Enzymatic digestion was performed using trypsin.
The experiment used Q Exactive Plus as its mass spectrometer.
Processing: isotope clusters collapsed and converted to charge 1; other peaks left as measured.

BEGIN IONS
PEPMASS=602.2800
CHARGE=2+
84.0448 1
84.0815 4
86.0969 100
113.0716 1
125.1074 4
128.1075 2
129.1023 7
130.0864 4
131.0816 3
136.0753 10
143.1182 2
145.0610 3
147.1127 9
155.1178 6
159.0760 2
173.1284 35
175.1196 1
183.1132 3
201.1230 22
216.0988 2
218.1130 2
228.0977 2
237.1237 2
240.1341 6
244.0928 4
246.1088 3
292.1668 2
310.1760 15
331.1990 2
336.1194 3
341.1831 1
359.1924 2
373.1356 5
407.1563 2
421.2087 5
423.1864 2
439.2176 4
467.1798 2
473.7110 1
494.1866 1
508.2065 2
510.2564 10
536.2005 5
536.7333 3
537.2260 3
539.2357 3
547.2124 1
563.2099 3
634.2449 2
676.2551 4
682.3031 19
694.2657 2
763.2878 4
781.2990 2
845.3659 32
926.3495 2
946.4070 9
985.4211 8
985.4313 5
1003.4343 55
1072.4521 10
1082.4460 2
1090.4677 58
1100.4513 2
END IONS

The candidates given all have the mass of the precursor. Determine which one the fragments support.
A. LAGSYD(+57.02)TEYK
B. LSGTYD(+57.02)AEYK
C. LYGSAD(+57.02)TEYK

Option B. Matches among the b and y ions: 4 for A, 13 for B and 5 for C.

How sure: probable, 90%
Annotation: y1 +K 147.1127, y2 +Y 310.1760, y3 +E 439.2176, y4 +A 510.2564, y5 +D(+57.02) 682.3031, y6 +Y 845.3659, y6(2+) 423.1864, y7 +T 946.4070, y7(2+) 473.7110, y8 +G 1003.4343, y9 +S 1090.4677, b2 +LS 201.1230, b4 +GT 359.1924, y1-H2O 129.1023, y1-NH3 130.0864, y2-H2O 292.1668, y3-H2O 421.2087, y8-H2O 985.4211, y9-H2O 1072.4521, y9-H2O(2+) 536.7333, y9-NH3(2+) 537.2260, b2-H2O 183.1132, b3-H2O 240.1341, b4-H2O 341.1831, a2 173.1284, a4 331.1990, internal GT-CO 131.0816, internal SG 145.0610, internal GT 159.0760, internal D(+57.02)A-CO 216.0988, internal SGT-H2O 228.0977, internal D(+57.02)A 244.0928, internal SGT 246.1088, internal YD(+57.02) 336.1194, internal D(+57.02)AE 373.1356, internal YD(+57.02)A 407.1563, internal GTYD(+57.02) 494.1866, internal TYD(+57.02)A 508.2065, internal YD(+57.02)AE 536.2005, immonium E-H2O 84.0448, immonium K-NH3 84.0815, immonium L/I 86.0969, immonium Y 136.0753